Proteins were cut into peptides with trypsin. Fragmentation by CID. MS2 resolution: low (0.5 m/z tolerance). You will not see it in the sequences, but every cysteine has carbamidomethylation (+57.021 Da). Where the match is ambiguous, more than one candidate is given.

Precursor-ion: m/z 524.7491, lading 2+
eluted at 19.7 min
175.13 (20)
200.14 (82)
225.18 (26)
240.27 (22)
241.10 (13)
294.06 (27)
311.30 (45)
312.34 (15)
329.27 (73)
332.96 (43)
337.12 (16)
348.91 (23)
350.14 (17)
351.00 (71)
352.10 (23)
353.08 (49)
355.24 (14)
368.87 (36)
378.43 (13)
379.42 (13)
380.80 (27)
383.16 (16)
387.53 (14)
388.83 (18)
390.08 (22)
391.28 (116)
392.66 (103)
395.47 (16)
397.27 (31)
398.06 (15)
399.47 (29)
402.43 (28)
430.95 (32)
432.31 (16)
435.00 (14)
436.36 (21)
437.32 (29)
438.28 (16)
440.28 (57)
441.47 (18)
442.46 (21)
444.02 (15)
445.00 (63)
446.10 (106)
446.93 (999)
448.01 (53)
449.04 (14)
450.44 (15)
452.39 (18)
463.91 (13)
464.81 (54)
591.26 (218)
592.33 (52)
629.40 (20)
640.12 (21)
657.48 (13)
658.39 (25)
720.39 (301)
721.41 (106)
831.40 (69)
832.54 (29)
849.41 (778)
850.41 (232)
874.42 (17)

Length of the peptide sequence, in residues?
It has 9 residues.

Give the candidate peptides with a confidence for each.
1. AKEEAESER (confidence 98%)

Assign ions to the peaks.
391.28 [y3]; 591.26 [y5]; 720.39 [y6]; 849.41 [y7]; 200.14 [b2]; 329.27 [b3]; 658.39 [b6]; 831.40 [y7-18]; 311.30 [b3-18]; 440.28 [b4-18]; 441.47 [b4-18 iso1]; 592.33 [y5 iso1]; 721.41 [y6 iso1]; 832.54 [y7-18 iso1]; 850.41 [y7 iso1]

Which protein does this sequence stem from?
Uncharacterized protein (B9G79_05810, A0A1Z3N6P8, Bdellovibrio bacteriovorus), residues 270 to 278.

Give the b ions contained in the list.
b2, b3 and b6.

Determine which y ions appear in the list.
y3, y5, y6 and y7.

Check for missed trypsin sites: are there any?
1 left uncut: after K2.